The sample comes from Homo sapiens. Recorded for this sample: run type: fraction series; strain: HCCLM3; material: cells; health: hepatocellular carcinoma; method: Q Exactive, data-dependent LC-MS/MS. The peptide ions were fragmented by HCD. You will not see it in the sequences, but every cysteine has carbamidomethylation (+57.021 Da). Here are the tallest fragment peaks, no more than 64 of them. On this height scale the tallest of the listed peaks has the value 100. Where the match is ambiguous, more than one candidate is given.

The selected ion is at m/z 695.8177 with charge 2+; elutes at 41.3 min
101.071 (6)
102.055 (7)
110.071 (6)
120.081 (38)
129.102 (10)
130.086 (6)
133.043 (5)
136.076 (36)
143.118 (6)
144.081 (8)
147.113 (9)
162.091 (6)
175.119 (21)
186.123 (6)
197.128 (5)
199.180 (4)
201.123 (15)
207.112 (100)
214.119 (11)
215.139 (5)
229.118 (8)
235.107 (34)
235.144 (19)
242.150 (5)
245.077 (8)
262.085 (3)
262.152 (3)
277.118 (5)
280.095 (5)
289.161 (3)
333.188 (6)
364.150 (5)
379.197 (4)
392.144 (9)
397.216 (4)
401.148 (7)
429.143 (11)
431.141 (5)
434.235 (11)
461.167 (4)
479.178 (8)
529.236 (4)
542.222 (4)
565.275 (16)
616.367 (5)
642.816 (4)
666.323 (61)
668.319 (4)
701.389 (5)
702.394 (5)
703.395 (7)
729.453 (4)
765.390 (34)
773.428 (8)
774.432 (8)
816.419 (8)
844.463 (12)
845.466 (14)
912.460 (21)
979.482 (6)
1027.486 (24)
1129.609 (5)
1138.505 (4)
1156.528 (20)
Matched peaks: imm(E) = 102.06 | imm(F) = 120.08 | y1 = 175.12 | internal VT = 201.12 | a2 = 207.11 | b2 = 235.11 | internal ED = 245.08 | y2 = 262.15 | internal FE = 277.12 | y3 = 333.19 | b3 = 364.15 | internal FED = 392.14 | y4 = 434.24 | b4-18 = 461.17 | b4 = 479.18 | y5 = 565.28 | y6 = 666.32 | y7 = 765.39 | y8 = 912.46 | y9 = 1027.49 | y10 = 1156.53
Leading candidate: SFEDFVTMTASR
Certainty: very strong
Other possibilities: none close
Modifications: none; Chemical formula: C60H91N15O21S; Monoisotopic mass: 1389.6235 Da; Mass error: -1.9 ppm; Bonds covered: 10 of 11; Source protein: Peflin (PEF1, Q9UBV8); Taxon: Homo sapiens; Precursor neutral mass: 1389.621 Da; Order not fixed by the main ion series: S1-F2